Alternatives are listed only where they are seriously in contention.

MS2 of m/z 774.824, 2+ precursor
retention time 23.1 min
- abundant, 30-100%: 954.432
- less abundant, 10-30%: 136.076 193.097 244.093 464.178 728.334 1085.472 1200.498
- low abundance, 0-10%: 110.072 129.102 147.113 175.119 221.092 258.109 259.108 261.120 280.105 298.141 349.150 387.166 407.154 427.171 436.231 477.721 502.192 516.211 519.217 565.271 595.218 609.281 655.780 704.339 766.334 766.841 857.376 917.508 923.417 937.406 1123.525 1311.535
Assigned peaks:
ion	m/z
y1 +R	175.119
y3 +NF	436.231
y4 +E	565.271
y5 +Y	728.334
y6 +E	857.376
y7 +P	954.432
y7^2	477.721
y8 +M	1085.472
y9 +D	1200.498
b2 +GY	221.092
b3 +Q	349.150
b4 +D	464.178
b5 +M	595.218
y7-NH3	937.406
y10-NH3	1311.535
y10-H2O^2	655.780
a2	193.097
int QD	244.093
int YQD	407.154
Y immonium	136.076
Potential peptides:
1. GYQDMPEYENFR | near certain, 99%
Calculated mass: 1547.6351 Da
Explained intensity: 72%
Observed mass: 1547.633 Da
Order taken from the database: G1-Y2, N10-F11

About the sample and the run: The sample was taken from Homo sapiens. Experimental condition: run type: fraction series; strain: Hep3B; material: cells; health: hepatocellular carcinoma; method: Q Exactive, data-dependent LC-MS/MS; fraction: fraction 21. Fragmentation method: HCD.